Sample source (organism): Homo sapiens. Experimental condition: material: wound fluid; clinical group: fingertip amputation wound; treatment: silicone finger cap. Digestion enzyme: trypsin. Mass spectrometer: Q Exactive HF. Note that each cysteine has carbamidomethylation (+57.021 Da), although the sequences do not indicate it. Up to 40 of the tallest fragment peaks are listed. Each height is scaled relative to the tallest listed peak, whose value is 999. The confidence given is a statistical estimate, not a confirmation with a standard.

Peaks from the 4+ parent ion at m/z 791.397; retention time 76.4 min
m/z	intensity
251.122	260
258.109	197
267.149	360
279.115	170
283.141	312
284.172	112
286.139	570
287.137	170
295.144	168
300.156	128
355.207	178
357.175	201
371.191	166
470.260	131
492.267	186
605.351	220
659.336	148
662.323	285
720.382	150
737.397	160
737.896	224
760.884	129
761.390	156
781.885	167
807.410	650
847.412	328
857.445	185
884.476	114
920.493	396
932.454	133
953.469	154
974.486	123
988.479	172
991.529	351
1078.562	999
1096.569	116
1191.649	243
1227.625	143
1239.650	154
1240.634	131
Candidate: KVADALTNAVAHVDDM(ox)PNALSALSDLHAHK with a sodium ion in place of a proton (+21.982 Da) (unlocalised) [35%] / something unlisted [65%]
Peaks accounted for:
251.122	260	none
258.109	197	ADA internal
267.149	360	none
279.115	170	none
283.141	312	PNA internal
284.172	112	y2
286.139	570	VAD internal
287.137	170	TNA internal
295.144	168	none
300.156	128	DAL internal
355.207	178	y3
357.175	201	VADA internal
371.191	166	ADAL internal
470.260	131	none
492.267	186	y4
605.351	220	y5
659.336	148	none
662.323	285	none
720.382	150	y6
737.397	160	y14(2+)
737.896	224	y14(2+) iso1
760.884	129	none
761.390	156	none
781.885	167	none
807.410	650	y7
847.412	328	none
857.445	185	none
884.476	114	b9
920.493	396	y8
932.454	133	none
953.469	154	none
974.486	123	none
988.479	172	none
991.529	351	y9
1078.562	999	y10
1096.569	116	none
1191.649	243	b12
1227.625	143	none
1239.650	154	none
1240.634	131	none